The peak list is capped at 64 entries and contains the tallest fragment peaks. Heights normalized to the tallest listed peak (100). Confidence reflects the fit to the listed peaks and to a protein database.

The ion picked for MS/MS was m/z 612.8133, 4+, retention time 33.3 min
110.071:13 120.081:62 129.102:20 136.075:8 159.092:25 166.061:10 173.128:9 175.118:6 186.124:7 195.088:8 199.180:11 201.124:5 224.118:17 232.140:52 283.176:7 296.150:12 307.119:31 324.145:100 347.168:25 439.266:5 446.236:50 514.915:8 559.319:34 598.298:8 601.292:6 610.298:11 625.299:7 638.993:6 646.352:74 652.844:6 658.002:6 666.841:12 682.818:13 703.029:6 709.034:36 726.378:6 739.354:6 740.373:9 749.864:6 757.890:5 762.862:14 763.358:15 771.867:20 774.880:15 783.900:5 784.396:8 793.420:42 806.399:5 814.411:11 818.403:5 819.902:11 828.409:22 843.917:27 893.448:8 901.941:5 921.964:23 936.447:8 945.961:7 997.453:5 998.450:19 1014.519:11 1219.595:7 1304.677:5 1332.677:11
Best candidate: WHPGKGVGMGRDYTIFSLVDGR
Confidence: confident, 99%
PTMs: none
Calculated mass: 2447.2168 Da
Precursor mass error: +3.0 ppm
Protein match: Large ribosomal subunit protein bL27 (rpmA, B2UNV3)
Protein positions: 45-66
Taxon: Akkermansia muciniphila
Measured neutral mass: 2447.224 Da
Order taken from the database: W1-H2, G4-K5, G8-T14
Peak identities:
imm. H 110.071
imm. F 120.081
imm. Y 136.075
imm. W 159.092
internal-SL-CO 173.128
y1 175.118
internal-GK 186.124
internal-SL 201.124
y2 232.140
internal-PGK 283.176
a2 296.150
b2 324.145
y3 347.168
internal-PGKGV 439.266
y4 446.236
b14(3+) 514.915
y5 559.319
y6 646.352
y20(3+) 709.034
b14-H2O(2+) 762.862
b14-NH3(2+) 763.358
b14(2+) 771.867
y7 793.420
y14-H2O(2+) 806.399
b15-NH3(2+) 819.902
b15(2+) 828.409
y15(2+) 843.917
y16(2+) 893.448
b16(2+) 901.941
y17(2+) 921.964
b17-H2O(2+) 936.447
y19(2+) 1014.519

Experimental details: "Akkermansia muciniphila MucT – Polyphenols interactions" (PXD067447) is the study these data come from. The sample was sourced from Akkermansia muciniphila ATCC BAA-835. Proteins were subjected to digestion with trypsin. Spectra were recorded on Orbitrap Exploris 480 using HCD fragmentation.